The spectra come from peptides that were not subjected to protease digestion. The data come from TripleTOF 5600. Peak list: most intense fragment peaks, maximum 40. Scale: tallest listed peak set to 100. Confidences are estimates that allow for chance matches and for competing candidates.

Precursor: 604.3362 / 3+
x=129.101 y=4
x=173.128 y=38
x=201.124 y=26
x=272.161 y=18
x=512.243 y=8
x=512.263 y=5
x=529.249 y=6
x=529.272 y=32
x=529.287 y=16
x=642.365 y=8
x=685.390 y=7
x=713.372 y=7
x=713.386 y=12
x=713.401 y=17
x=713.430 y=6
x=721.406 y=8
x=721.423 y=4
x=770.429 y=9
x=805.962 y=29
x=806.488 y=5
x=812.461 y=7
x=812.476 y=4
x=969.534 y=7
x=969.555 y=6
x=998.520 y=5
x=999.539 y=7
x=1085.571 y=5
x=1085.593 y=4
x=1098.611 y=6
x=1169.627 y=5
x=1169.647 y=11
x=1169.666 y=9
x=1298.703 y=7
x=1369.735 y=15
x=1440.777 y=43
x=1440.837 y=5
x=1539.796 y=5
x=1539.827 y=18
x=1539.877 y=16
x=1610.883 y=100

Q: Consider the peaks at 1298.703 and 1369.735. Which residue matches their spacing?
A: The gap is 71.032, which matches alanine (A), residue mass 71.037.

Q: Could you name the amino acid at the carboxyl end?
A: It is glutamine (Q).

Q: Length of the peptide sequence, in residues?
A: The peptide is 17 residues long.

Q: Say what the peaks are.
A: 529.272 y4; 642.365 y5 +I; 713.401 y6 +A; 812.461 y7 +V; 1085.571 y9 +SW; 1298.703 y11 +GR; 1369.735 y12 +A; 1440.777 y13 +A; 1539.827 y14 +V; 770.429 y14(2+); 1610.883 y15 +A; 201.124 b2 +TV; 272.161 b3 +A; 999.539 b10; 1098.611 b11 +V; 1169.647 b12 +A; 512.243 y4-17; 173.128 a2; 529.287 int(RSWV)

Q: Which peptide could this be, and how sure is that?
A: TVAVAAGRSWVAIPREQ
Certainty: 99%

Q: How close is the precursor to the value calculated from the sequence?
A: Against the calculated m/z of 604.3356, the error is +1.0 ppm.